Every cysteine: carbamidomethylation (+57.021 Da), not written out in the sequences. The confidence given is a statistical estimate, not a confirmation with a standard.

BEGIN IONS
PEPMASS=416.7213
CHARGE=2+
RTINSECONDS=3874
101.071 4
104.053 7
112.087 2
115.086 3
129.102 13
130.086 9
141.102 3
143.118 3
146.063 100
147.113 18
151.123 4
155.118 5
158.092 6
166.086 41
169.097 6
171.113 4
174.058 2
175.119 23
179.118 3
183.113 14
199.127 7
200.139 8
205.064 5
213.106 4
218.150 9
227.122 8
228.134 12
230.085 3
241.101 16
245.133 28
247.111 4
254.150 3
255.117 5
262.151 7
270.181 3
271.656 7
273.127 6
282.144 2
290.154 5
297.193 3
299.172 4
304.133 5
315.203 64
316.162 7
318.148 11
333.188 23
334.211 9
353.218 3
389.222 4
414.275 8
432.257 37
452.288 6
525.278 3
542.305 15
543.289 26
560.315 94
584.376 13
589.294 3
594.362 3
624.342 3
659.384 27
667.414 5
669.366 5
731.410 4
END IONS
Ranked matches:
  [Acetyl]-MVQVASR (very strong)
Modifications: acetylation on the N-terminus
Elemental formula: C34H61N11O11S
Calculated mass: 831.4273 Da
Precursor mass error: +0.9 ppm
Matched intensity: 57%
Protein: Xanthine dehydrogenase/oxidase (XDH, P47989)
Location: 1047-1053
Protein's organism: Homo sapiens
Precursor neutral mass: 831.428 Da
Order not fixed by the main ion series: none
Interpreted peaks: 175.119 y1, 262.151 y2, 333.188 y3, 432.257 y4, 560.315 y5, 659.384 y6, 174.058 b1, 273.127 b2, 158.092 y1-NH3, 316.162 y3-NH3, 542.305 y5-H2O, 543.289 y5-NH3, 271.656 y5-H2O^2, 255.117 b2-H2O, 146.063 a1, 245.133 a2, 143.118 internal VA-CO, 171.113 internal VA, 200.139 internal VQ-CO, 228.134 internal VQ, 299.172 internal QVA, 101.071 imm. Q, 104.053 imm. M, 112.087 imm. R-NH3

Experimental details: The analysed material came from Homo sapiens. Digestion enzyme: trypsin. Fragmentation was done with HCD.